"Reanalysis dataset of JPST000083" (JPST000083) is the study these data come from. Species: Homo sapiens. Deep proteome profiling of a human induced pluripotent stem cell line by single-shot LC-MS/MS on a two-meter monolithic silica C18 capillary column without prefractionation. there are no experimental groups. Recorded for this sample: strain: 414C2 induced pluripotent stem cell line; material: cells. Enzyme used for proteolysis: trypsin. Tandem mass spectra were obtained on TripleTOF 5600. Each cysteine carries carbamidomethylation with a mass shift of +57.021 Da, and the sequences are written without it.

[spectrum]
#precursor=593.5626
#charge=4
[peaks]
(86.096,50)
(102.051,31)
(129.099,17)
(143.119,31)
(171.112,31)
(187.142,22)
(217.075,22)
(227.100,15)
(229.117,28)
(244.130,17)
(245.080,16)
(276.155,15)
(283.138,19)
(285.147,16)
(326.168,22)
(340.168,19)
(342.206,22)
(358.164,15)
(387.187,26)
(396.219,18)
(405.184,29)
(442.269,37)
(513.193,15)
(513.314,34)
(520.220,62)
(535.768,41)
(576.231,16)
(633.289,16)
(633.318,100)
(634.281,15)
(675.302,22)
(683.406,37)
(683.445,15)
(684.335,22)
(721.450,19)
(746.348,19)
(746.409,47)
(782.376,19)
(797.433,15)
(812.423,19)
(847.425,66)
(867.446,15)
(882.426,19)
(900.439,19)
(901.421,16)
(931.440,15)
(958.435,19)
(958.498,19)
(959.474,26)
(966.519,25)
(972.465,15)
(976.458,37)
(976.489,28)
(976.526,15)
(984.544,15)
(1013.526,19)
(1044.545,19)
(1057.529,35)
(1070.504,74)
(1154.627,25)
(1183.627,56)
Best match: VAESCKPGAGLLLVETLLDEEK 99%
Elemental formula: C103H175N25O36S; Mass error: -5.9 ppm; Intensity explained: 40%; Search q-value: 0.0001; Species: Homo sapiens; Observed mass: 2370.221 Da; Residues the ladder does not order: V1-A2, E3-S4, C5-K6, P7-A9, G10-L11, L13-V14, T16-L17, D19-E20, E21-K22
Marked peaks:
| m/z | ion |
|---|---|
| 86.096 | imm. L/I |
| 143.119 | a2+ |
| 171.112 | b2+ |
| 276.155 | y2+ |
| 283.138 | int PGAG |
| 387.187 | b4+ |
| 520.220 | y4+ |
| 535.768 | b11++ |
| 633.318 | y5+ |
| 675.302 | b6+ |
| 847.425 | y7+ |
| 882.426 | b9-H2O+ |
| 900.439 | b9+ |
| 959.474 | y8-NH3+ |
| 976.489 | y8+ |
| 1057.529 | y9-H2O+ |
| 1183.627 | b12+ |